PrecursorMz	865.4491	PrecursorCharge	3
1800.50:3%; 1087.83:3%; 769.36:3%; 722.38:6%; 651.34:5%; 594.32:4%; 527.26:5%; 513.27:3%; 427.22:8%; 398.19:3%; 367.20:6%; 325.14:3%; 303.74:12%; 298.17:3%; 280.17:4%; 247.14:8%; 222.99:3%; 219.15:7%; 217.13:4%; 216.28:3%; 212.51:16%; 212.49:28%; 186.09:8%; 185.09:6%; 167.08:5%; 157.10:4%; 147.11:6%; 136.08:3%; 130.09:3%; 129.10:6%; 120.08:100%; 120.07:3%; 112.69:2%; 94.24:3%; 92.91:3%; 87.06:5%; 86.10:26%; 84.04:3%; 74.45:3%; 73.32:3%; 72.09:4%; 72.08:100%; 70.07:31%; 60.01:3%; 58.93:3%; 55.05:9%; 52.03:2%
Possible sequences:
1) APGSTVAGQANVFVFPSLEAGNIGYK: 0.60
2) anything else: 0.40
Precursor neutral mass: 2593.325 Da
Ions assigned: imm P (70.07), imm V (72.08), imm E-H2O (84.04), imm L/I (86.10), imm N (87.06), imm F (120.08), y1-H2O (129.10), y1-NH3 (130.09), imm Y (136.08), y1 (147.11), PS-CO internal (157.10), PS-H2O internal (167.08), PS internal (185.09), GQ internal (186.09), VF-CO internal (219.15), VF internal (247.14), PSL-H2O internal (280.17), PSL internal (298.17), y3 (367.20), PSLE internal (427.22), b6 (513.27), y5 (594.32), y6 (651.34), y7 (722.38)

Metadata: The sample was obtained from Fructobacillus tropaeoli. Recorded for this sample: strain: CRL 2034; material: cell-free extract; medium: MRSf; time: 24 h growth; extract: size-exclusion chromatography selenium peak fraction, trypsin digest. Protein digestion was performed with trypsin. Peptides were fragmented with HCD and the spectra were recorded on Q Exactive HF.